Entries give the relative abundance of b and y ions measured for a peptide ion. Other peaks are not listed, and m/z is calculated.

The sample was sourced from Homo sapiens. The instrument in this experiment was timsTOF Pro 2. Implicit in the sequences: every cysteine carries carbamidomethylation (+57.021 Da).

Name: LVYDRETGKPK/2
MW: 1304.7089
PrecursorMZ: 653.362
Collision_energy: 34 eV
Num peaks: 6
244.166 69 y2
530.330 55 y5
659.372 53 y6
930.500 100 y8
1062.558 80 b9
1093.564 68 y9

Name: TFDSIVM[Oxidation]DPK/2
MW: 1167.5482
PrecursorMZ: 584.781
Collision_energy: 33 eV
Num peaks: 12
244.166 15 y2
249.123 28 b2
359.193 25 y3
364.150 24 b3
451.182 28 b4
506.228 18 y4
564.266 15 b5
605.296 38 y5
718.380 43 y6
805.412 48 y7
920.439 100 y8
1067.508 17 y9

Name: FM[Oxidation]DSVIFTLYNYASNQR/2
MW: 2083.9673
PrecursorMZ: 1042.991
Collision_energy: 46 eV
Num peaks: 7
410.138 64 b3
852.396 52 y7
957.439 100 b8
1015.459 50 y8
1233.586 84 b10
1347.629 70 b11
1489.743 43 y12

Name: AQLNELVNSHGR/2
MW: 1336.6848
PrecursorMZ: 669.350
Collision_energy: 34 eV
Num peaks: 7
570.274 66 y5
669.343 100 y6
669.357 78 b6
782.427 71 y7
911.469 71 y8
1025.512 85 y9
1138.596 14 y10